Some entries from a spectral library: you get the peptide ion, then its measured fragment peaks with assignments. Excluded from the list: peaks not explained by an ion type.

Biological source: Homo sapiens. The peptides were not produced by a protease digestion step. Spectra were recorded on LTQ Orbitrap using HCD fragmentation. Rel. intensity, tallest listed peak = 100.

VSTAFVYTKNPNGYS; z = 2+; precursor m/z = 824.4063
  120.080   42 (F immonium)
  136.075   53 (Y immonium)
  145.096   11 (internal TA-CO)
  173.091   17 (internal TA)
  187.107   16 (b2+)
  212.102   18 (internal NP)
  219.112   20 (internal AF)
  219.148   15 (internal FV-CO)
  230.149   15 (internal TK)
  242.113   31 (internal STA-H2O)
  247.143   13 (internal FV)
  260.123   24 (internal STA)
  270.143   67 (b3-H2O+)
  288.154   14 (b3+)
  302.149   16 (internal TAF-H2O)
  318.180   26 (internal AFV)
  320.159   25 (internal TAF)
  341.180   46 (b4-H2O+)
  359.191   15 (b4+)
  407.190   42 (internal STAF)
  419.227   11 (internal TAFV)
  432.185   17 (internal PNGY)
  478.264   23 (a5+)
  488.249   31 (b5-H2O+)
  506.259   41 (b5+)
  507.255   31 (internal YTKN)
  537.228   80 (y5+)
  587.316   10 (b6-H2O+)
  634.244   11 (y6-NH3+)
  651.268   38 (y6+)
  779.363   37 (y7+)
  880.412   42 (y8+)
  1026.451   16 (y9-NH3+)
  1043.473   100 (y9+)
  1111.574   17 (b10+)
  1125.518   16 (y10-NH3+)
  1142.542   39 (y10+)
  1289.609   21 (y11+)
Conf.: near certain